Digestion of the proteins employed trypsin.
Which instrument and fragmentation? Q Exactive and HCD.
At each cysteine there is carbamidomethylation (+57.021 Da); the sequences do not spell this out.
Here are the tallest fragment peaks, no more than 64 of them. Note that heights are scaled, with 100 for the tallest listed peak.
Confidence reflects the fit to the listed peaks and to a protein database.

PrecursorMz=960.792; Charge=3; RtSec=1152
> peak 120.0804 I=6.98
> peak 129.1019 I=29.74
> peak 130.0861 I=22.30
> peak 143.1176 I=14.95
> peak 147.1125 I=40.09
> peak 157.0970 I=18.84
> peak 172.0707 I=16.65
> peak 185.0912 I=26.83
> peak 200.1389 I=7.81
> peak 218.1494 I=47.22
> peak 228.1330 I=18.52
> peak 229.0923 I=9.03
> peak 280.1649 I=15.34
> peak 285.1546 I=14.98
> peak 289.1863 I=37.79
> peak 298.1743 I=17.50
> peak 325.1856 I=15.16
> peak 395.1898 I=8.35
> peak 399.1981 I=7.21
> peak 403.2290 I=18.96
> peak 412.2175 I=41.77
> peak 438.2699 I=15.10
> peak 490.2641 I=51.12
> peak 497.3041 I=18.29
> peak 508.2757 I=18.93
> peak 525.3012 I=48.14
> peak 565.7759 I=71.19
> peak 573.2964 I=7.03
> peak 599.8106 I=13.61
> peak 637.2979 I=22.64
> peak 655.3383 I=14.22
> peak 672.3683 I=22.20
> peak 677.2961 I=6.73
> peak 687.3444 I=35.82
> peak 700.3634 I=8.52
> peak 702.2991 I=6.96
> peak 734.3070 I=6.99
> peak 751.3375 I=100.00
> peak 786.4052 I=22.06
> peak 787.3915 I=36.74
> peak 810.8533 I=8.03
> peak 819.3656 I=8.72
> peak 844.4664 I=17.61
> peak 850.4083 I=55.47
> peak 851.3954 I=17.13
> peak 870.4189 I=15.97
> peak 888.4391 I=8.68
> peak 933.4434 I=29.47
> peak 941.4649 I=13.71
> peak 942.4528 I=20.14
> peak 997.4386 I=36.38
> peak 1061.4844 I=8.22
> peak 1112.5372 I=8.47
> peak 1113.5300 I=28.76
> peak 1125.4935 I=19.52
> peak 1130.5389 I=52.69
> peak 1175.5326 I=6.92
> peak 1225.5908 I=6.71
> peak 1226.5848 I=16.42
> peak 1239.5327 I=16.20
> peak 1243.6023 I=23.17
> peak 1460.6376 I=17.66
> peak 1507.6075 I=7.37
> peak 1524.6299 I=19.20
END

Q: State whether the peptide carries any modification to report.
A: Affirmative: oxidation on M19 and oxidation on M22.

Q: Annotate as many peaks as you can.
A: 120.0804 -> F immonium, 129.1019 -> y1-H2O, 130.0861 -> y1-NH3, 147.1125 -> y1, 157.0970 -> a2, 172.0707 -> int. NG, 185.0912 -> b2, 200.1389 -> y2-H2O, 218.1494 -> y2, 228.1330 -> int. LN, 229.0923 -> int. NN, 280.1649 -> b3-H2O, 285.1546 -> int. NGI, 289.1863 -> y3, 298.1743 -> b3, 325.1856 -> int. PLN, 395.1898 -> b4-NH3, 399.1981 -> int. IGNN, 403.2290 -> y4, 412.2175 -> b4, 438.2699 -> int. PLNL, 490.2641 -> y5, 497.3041 -> a5, 508.2757 -> b5-NH3, 525.3012 -> b5, 573.2964 -> y6-CH4SO, 637.2979 -> y6, 655.3383 -> b6-NH3, 672.3683 -> b6, 677.2961 -> y12 2+, 700.3634 -> int. PLNLFD, 734.3070 -> y13 2+, 751.3375 -> y7, 786.4052 -> y8-CH4SO, 787.3915 -> b7, 810.8533 -> y15-NH3 2+, 819.3656 -> y15 2+, 850.4083 -> y8, 870.4189 -> b8-H2O, 888.4391 -> b8, 933.4434 -> y9-CH4SO, 941.4649 -> b9-H2O, 942.4528 -> b9-NH3, 997.4386 -> y9, 1112.5372 -> b11-H2O, 1113.5300 -> b11-NH3, 1125.4935 -> y10, 1130.5389 -> b11, 1226.5848 -> b12-NH3, 1239.5327 -> y11, 1507.6075 -> y14-NH3, 1524.6299 -> y14

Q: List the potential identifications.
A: SPLNLFDTANGIIGNNNQM[+15.9949]VNM[+15.9949]SNAAK
Match confidence: 0.99

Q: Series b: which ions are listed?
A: b2, b3, b4, b5, b6, b7, b8 and b11.